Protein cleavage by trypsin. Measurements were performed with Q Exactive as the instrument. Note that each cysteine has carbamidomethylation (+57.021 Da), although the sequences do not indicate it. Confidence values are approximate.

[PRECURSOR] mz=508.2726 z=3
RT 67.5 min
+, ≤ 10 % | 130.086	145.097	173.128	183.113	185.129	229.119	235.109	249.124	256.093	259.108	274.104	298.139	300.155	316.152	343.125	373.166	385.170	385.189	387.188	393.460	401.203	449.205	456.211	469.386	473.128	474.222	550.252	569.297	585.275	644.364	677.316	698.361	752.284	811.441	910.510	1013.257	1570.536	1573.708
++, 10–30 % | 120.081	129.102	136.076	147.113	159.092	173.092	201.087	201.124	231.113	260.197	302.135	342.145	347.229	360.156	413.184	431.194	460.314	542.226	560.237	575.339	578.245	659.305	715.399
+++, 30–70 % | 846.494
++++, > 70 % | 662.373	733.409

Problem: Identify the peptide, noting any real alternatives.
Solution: EFTAEVLASDLSLK
Conf.: almost certain

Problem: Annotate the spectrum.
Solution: 147.113 (y1), 260.197 (y2), 347.229 (y3), 460.314 (y4), 575.339 (y5), 662.373 (y6), 733.409 (y7), 846.494 (y8), 449.205 (b4), 578.245 (b5), 677.316 (b6), 129.102 (y1-H2O), 130.086 (y1-NH3), 644.364 (y6-H2O), 715.399 (y7-H2O), 259.108 (b2-H2O), 360.156 (b3-H2O), 431.194 (b4-H2O), 560.237 (b5-H2O), 659.305 (b6-H2O), 249.124 (a2), 550.252 (a5), 145.097 (int. TA-CO), 173.092 (int. TA), 173.128 (int. LS-CO), 183.113 (int. LS-H2O), 185.129 (int. LA), 201.087 (int. AE), 201.124 (int. LS), 229.119 (int. EV), 256.093 (int. ASD-H2O), 274.104 (int. ASD), 298.139 (int. SDL-H2O), 300.155 (int. AEV), 302.135 (int. TAE), 316.152 (int. SDL), 387.188 (int. LASD), 401.203 (int. TAEV), 120.081 (immonium F)

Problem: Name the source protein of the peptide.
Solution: protein-glutamate O-methyltransferase (cheR, A0A0B7GS86, Treponema phagedenis), residues 133 to 146.